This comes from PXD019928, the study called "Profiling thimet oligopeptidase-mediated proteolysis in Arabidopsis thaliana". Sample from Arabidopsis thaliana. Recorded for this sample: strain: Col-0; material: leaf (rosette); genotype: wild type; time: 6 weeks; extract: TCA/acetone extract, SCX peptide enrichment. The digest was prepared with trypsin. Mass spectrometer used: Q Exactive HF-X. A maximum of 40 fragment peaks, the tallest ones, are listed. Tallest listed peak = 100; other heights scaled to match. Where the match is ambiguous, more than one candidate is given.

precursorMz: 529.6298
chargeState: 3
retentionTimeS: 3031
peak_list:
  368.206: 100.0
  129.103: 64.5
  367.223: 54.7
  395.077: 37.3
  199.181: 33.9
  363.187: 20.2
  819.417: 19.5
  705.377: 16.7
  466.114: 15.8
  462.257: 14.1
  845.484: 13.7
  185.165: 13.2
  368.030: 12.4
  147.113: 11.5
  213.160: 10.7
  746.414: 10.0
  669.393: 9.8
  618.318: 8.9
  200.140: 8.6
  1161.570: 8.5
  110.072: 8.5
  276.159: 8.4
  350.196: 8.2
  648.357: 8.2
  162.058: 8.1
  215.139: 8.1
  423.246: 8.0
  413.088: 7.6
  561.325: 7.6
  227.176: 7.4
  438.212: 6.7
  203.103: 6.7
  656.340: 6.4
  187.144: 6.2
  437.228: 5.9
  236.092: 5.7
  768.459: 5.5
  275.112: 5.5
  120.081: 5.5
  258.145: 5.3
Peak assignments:
147.113  y1 +K
276.159  y2 +E
363.187  y3 +S
462.257  y4 +V
561.325  y5 +V
648.357  y6 +S
705.377  y7 +G
819.417  y8 +N
1161.570  y12
227.176  b2 +LI
669.393  b7
768.459  b8 +V
129.103  y1-H2O
258.145  y2-H2O
199.181  a2
Matches:
#1 LIAKN[Deamidated]AGVNGSVVSEK | 95%
Mods: deamidation on N5
Calculated monoisotopic mass: 1585.8675 Da
Mass error: +0.0 ppm
Share of listed intensity explained: 39%
Measured neutral mass: 1585.868 Da
Order taken from the database: A3-K4, N5-G7